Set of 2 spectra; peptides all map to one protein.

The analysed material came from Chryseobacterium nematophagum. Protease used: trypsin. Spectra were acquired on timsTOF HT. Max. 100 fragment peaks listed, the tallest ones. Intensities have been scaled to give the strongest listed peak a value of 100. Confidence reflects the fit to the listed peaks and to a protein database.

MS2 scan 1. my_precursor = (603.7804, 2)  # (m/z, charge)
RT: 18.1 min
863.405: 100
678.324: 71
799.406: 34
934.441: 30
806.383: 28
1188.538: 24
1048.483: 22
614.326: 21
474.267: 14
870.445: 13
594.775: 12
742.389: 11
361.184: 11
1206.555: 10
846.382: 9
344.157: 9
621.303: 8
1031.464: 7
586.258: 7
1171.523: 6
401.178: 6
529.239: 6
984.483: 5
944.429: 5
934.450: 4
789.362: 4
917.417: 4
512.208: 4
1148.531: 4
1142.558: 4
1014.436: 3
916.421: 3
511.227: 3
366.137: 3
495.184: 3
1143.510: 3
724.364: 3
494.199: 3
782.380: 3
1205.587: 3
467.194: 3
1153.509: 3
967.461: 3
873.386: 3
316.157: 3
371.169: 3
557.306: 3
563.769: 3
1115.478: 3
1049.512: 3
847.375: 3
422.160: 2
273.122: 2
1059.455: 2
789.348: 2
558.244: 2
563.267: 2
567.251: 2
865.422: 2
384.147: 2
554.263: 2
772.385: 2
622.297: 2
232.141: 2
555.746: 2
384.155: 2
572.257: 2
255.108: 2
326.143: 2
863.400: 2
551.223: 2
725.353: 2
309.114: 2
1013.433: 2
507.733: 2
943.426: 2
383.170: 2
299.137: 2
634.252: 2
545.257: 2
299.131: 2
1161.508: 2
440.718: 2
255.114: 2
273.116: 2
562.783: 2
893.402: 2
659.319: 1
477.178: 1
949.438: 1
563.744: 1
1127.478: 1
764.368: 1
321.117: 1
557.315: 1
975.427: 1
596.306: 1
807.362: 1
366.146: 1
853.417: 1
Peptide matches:
1) GTNAGQGM(+15.99)LEGR (confident)
Labelled peaks:
* 863.405 = y8
* 678.324 = y6
* 799.406 = y8-CH4SO
* 934.441 = y9
* 806.383 = y7
* 1048.483 = y10
* 614.326 = y6-CH4SO
* 474.267 = y4
* 870.445 = y9-CH4SO
* 594.775 = prec-H2O^2
* 742.389 = y7-CH4SO
* 361.184 = y3
* 1206.555 = prec
* 846.382 = b9
* 344.157 = b4
* 621.303 = y5
* 1031.464 = y10-NH3
* 586.258 = b7
* 401.178 = b5
* 529.239 = b6
* 984.483 = y10-CH4SO
* 789.362 = y7-NH3
* 917.417 = y9-NH3
* 512.208 = b6-NH3
* 1014.436 = b11-H2O
* 511.227 = b6-H2O
* 782.380 = b9-CH4SO
* 371.169 = internal NAGQ
* 557.306 = y5-CH4SO
* 273.122 = b3
* 232.141 = y2
* 384.155 = b5-NH3
* 255.108 = b3-H2O
* 326.143 = b4-H2O
* 383.170 = b5-H2O
* 975.427 = b10

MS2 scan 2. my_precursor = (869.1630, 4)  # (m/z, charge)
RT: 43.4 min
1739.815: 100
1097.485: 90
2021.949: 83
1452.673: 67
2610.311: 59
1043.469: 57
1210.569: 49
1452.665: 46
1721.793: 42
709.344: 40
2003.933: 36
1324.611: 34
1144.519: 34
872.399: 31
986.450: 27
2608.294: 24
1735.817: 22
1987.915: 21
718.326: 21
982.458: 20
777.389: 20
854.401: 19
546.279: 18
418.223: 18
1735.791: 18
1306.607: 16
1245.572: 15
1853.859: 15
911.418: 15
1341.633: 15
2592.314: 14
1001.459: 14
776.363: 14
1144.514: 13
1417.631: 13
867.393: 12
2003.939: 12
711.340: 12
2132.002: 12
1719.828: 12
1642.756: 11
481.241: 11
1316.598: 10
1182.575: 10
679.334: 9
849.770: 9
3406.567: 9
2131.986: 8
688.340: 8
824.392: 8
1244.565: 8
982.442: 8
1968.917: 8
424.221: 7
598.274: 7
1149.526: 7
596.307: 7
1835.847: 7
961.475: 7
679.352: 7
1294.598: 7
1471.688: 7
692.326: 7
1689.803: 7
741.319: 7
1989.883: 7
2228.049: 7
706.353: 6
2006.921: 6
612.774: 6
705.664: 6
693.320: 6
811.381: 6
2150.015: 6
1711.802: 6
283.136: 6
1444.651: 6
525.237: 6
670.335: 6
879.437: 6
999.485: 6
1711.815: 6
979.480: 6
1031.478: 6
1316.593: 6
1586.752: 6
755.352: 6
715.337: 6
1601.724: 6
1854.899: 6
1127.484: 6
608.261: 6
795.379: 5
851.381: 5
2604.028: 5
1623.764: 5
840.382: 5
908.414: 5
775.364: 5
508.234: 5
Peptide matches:
1) AWMTHNLGADINQPANPPTQATTGNYYQWGR (confident)
Labelled peaks:
* 1739.815 = y15
* 1097.485 = b10
* 2021.949 = y18
* 1043.469 = y8
* 1210.569 = b11
* 1452.665 = b13
* 1721.793 = y15-H2O
* 709.344 = y5
* 2003.933 = y18-H2O
* 1324.611 = b12
* 1144.519 = y9
* 872.399 = y6
* 986.450 = y7
* 718.326 = b13-NH3^2
* 982.458 = b9
* 854.401 = b7
* 546.279 = y4
* 418.223 = y3
* 1306.607 = b12-H2O
* 1245.572 = y10
* 1853.859 = y16
* 911.418 = b8
* 2132.002 = y19-H2O
* 1642.756 = y14
* 1316.598 = y11
* 1182.575 = a11
* 424.221 = internal PPTQ
* 596.307 = internal PPTQAT
* 1835.847 = y16-H2O
* 692.326 = y5-NH3
* 741.319 = b6
* 2150.015 = y19
* 1444.651 = y12
* 1127.484 = y9-NH3
* 775.364 = b14^2

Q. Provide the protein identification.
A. Fibrobacter succinogenes major paralogous domain-containing protein (D1632_03365, A0A3M7LE72).

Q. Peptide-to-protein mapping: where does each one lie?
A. AWMTHNLGADINQPANPPTQATTGNYYQWGR (268-298), GTNAGQGMLEGR (396-407).

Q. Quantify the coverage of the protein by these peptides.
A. Coverage: 43 of 454 residues, 9%.